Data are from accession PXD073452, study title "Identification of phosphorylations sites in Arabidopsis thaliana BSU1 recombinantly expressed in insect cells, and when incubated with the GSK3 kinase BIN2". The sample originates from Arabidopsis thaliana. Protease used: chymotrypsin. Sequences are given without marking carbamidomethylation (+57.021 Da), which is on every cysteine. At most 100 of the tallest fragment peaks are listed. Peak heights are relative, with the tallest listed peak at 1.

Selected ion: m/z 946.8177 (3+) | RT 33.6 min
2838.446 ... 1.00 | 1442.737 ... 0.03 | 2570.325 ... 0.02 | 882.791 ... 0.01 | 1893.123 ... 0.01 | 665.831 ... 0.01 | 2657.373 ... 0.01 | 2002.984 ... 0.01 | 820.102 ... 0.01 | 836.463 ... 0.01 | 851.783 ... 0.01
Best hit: GHDQVTGHIISTTIGGKNGEPKQTISY
Probability correct: 60%
Also possible: none
Observed mass: 2837.431 Da
Interpreted peaks:
mz,ion
2838.446,parent
1442.737,b14-H2O
2570.325,b25
665.831,b13-NH3^2
2657.373,b26
2002.984,b20
836.463,y7